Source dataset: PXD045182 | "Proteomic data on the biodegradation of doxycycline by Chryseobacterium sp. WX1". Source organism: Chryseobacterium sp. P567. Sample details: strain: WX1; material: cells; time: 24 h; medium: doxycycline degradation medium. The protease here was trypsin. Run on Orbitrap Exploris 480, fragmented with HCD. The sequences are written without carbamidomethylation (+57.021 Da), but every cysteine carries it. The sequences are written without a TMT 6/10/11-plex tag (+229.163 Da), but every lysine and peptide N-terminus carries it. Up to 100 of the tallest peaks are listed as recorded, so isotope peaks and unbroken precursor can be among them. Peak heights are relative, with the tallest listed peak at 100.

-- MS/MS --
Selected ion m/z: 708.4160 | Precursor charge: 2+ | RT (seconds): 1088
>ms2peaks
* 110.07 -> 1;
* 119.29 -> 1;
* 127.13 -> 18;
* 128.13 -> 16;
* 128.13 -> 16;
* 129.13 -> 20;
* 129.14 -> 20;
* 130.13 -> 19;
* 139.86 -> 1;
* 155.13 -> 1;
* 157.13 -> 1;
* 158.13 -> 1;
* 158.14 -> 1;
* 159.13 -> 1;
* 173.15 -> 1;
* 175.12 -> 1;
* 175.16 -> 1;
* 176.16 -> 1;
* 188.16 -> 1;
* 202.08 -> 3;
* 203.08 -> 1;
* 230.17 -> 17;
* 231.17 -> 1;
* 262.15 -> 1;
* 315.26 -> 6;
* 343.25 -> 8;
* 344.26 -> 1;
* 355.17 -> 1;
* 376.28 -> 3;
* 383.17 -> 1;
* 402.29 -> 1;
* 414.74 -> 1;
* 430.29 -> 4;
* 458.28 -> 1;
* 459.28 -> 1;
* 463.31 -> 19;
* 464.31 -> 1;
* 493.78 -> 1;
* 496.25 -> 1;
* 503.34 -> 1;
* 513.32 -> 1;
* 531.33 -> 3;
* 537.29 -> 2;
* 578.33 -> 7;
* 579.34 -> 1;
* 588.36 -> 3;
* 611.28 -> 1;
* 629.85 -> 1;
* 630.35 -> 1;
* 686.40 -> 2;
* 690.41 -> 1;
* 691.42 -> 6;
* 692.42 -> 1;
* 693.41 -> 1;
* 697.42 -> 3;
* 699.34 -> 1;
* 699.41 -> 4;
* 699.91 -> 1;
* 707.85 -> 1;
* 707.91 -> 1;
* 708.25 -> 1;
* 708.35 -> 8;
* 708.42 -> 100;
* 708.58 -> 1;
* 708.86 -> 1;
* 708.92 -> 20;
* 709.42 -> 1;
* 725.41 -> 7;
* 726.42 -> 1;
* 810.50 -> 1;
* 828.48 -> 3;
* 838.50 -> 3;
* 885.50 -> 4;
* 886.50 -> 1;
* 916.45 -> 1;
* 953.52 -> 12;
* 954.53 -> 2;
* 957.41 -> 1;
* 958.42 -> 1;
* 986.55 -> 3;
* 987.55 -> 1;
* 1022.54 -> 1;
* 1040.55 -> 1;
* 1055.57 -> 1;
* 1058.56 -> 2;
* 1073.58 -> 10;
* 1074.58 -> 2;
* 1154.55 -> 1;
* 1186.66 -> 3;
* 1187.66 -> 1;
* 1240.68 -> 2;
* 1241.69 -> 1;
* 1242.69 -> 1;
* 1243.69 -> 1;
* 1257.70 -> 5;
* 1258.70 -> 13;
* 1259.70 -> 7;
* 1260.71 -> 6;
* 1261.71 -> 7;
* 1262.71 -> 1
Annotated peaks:
- immonium H, 110.07
- reporter, 127.13
- reporter, 128.13
- reporter, 128.13
- reporter, 129.13
- reporter, 129.14
- reporter, 130.13
- intact tag, 230.17
- intact tag 13C, 231.17
- a1, 315.26
- b1, 343.25
- b1 13C, 344.26
- y1, 376.28
- internal STGH, 383.17
- a2, 402.29
- y5(2+), 414.74
- b2, 430.29
- y2, 463.31
- y2 13C, 464.31
- y7(2+), 493.78
- a3, 503.34
- b3-H2O, 513.32
- b3, 531.33
- y8(2+), 537.29
- y3, 578.33
- y3 13C, 579.34
- b4, 588.36
- y4, 691.42
- y4 13C, 692.42
- a5, 697.42
- p-H2O(2+), 699.41
- p-H2O(2+) 13C, 699.91
- p(2+), 708.42
- p(2+) 13C, 708.92
- p(2+) 13C2, 709.42
- b5, 725.41
- b5 13C, 726.42
- a6, 810.50
- y5, 828.48
- b6, 838.50
- y6, 885.50
- y6 13C, 886.50
- b7, 953.52
- b7 13C, 954.53
- y7, 986.55
- y7 13C, 987.55
- b8-H2O, 1022.54
- b8, 1040.55
- y8-H2O, 1055.57
- y8, 1073.58
- y8 13C, 1074.58
Match: ISTGHIDSK
Reliability: high
Theoretical neutral mass: 1414.8186 Da
Precursor mass error: -0.8 ppm
Matched intensity: 81%
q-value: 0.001
Measured neutral mass: 1414.817 Da
Order not shown by the fragments: none